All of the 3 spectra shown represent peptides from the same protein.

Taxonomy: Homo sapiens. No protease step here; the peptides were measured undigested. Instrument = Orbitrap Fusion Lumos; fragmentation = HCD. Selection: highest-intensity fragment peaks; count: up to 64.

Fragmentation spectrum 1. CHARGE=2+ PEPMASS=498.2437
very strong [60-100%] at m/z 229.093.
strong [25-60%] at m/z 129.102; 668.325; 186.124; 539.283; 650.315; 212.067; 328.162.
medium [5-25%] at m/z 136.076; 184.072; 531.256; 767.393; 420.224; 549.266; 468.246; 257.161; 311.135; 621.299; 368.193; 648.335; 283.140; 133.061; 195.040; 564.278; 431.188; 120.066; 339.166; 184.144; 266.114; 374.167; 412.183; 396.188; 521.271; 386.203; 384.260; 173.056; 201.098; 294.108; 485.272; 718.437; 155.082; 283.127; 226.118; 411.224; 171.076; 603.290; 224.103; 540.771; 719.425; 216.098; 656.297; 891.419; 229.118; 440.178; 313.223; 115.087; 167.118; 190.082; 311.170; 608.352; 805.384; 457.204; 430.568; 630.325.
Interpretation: NNVEAGKYT (secure)
Ions assigned: 120.066 y1; 136.076 imm Y; 186.124 internal-GK; 201.098 a2; 212.067 b2-17; 229.093 b2; 229.118 internal-VE; 257.161 internal-AGK; 283.127 y2; 311.135 b3-17; 328.162 b3; 386.203 internal-EAGK; 411.224 y3; 420.224 internal-AGKY; 440.178 b4-17; 457.204 b4; 468.246 y4; 521.271 y5-18; 539.283 y5; 650.315 y6-18; 668.325 y6; 767.393 y7

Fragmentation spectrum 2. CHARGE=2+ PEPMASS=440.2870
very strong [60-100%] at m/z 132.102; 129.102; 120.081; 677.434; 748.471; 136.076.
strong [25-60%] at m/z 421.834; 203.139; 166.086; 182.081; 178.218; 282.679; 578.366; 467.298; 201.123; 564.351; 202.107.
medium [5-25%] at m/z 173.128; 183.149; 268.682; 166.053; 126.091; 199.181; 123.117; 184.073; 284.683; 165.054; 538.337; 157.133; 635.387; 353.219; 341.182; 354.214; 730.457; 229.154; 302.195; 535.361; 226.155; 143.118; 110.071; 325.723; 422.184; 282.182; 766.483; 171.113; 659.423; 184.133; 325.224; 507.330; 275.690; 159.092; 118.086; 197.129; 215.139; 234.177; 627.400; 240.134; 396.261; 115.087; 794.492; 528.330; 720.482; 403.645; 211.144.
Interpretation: IGPKAPLAL (secure)
Ions assigned: 132.102 y1; 143.118 a2; 171.113 b2; 203.139 y2; 282.182 internal-APL; 282.679 b6^2; 353.219 internal-APLA; 354.214 internal-GPKA; 396.261 b4; 467.298 b5; 507.330 internal-PKAPL; 564.351 b6; 578.366 internal-PKAPLA; 659.423 b7-18; 677.434 b7; 730.457 b8-18; 748.471 b8; 766.483 y8

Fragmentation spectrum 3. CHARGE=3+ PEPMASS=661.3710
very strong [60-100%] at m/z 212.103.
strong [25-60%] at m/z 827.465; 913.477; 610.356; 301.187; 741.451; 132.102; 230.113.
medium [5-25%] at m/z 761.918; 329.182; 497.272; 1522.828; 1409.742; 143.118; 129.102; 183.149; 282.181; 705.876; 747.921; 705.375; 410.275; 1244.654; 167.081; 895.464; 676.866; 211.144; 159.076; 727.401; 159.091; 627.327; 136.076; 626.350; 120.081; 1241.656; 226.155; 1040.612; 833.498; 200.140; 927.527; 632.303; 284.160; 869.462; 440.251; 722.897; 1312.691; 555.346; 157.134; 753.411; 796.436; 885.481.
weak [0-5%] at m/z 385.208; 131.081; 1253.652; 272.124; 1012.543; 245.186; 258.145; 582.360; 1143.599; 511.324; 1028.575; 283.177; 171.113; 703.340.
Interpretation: ASAVPLAKTDTWPKDVGIL (secure)
Ions assigned: 131.081 a2; 132.102 y1; 143.118 internal-AV-28; 159.076 b2; 159.091 imm W; 171.113 internal-AV; 183.149 internal-PL-28; 200.140 internal-AK; 211.144 internal-PL; 212.103 b3-18; 226.155 internal-PK; 230.113 b3; 245.186 y2; 258.145 internal-SAV; 272.124 internal-DVG; 282.181 internal-PLA; 301.187 a4; 329.182 b4; 385.208 internal-DVGI; 410.275 internal-PLAK; 440.251 internal-PKDV; 497.272 internal-PKDVG; 511.324 internal-PLAKT; 582.360 a7; 610.356 b7; 626.350 internal-PLAKTD; 741.451 y7; 827.465 y15^2; 869.462 b17^2; 927.527 y8; 1028.575 y9; 1143.599 y10; 1241.656 b12; 1244.654 y11

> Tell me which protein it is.
Hydroxymethylglutaryl-CoA synthase, mitochondrial (HMGCS2, P54868).

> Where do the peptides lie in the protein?
ASAVPLAKTDTWPKDVGIL (39-57), NNVEAGKYT (77-85), IGPKAPLAL (218-226).

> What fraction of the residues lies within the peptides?
In residues: 37 of 508, or 7%.